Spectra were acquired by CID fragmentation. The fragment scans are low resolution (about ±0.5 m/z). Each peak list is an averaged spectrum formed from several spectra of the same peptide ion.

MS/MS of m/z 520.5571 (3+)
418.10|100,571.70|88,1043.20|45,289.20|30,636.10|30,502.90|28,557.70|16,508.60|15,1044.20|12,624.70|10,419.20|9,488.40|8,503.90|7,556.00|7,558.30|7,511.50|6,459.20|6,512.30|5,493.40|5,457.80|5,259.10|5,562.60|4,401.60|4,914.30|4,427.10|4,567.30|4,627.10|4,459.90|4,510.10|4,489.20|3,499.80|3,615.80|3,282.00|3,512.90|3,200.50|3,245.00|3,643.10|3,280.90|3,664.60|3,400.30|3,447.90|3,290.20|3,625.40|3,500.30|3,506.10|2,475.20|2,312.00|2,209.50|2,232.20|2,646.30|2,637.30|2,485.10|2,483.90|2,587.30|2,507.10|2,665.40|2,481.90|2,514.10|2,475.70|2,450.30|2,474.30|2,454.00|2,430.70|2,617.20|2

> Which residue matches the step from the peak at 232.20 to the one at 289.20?
Gap: 57.00 | Match: glycine (G) | Residue mass: 57.02

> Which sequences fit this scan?
Q(pyro)AEDESDREVEGGR (0.99)

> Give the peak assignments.
232.20 [y2], 289.20 [y3], 312.00 [b3], 401.60 [y7++], 418.10 [y4], 419.20 [y4 13C], 427.10 [b4], 457.80 [b8++], 459.20 [y8++], 502.90 [y9++], 556.00 [b5], 567.30 [y10++], 571.70 [b10++], 624.70 [y11++], 636.10 [b11++], 643.10 [b6], 646.30 [y6], 914.30 [b8], 1043.20 [b9], 1044.20 [b9 13C]

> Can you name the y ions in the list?
y2, y3, y4, y6, y7, y8, y9, y10 and y11.

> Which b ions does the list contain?
b3, b4, b5, b6, b8, b9, b10 and b11.